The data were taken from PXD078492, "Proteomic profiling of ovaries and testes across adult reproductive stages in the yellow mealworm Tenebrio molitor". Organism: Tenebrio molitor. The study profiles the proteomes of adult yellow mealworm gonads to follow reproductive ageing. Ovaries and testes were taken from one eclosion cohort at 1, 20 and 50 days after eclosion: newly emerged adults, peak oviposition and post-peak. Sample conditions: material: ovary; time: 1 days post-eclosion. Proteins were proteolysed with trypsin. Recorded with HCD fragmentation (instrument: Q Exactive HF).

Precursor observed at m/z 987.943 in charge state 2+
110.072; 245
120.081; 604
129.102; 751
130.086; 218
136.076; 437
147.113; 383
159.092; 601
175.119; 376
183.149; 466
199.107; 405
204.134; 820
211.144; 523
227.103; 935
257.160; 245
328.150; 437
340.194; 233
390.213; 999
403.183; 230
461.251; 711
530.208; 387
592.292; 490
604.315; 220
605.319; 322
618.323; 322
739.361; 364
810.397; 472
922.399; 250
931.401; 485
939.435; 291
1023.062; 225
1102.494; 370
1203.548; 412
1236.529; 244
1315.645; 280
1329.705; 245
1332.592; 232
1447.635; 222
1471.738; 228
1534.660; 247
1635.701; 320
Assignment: IPETSDETYEAFMAWGK
Certainty: 0.99
Chemical formula: C89H127N19O30S; Theoretical neutral mass: 1973.8717 Da; Share of listed intensity explained: 78%; Backbone bonds with an ion: 15 of 16; Source protein: 3-hydroxyacyl-CoA dehydrogenase (GEV33_005466, A0A8J6LDV3); Residues: 180-196; Taxon: Tenebrio molitor; Observed mass: 1973.871 Da; Residues the ladder does not order: S5-D6
Peaks accounted for: y1 = 147.113; y2 = 204.134; y3 = 390.213; y4 = 461.251; y5 = 592.292; y6 = 739.361; y7 = 810.397; y8 = 939.435; y9 = 1102.494; y10 = 1203.548; y11 = 1332.592; y13 = 1534.660; y14 = 1635.701; y16^2 = 931.401; b2 = 211.144; b11 = 1236.529; y1-18 = 129.102; y1-17 = 130.086; a2 = 183.149; int PE-28 = 199.107; int PE = 227.103; int PET = 328.150; int PETSD = 530.208; immonium F = 120.081; immonium Y = 136.076; immonium W = 159.092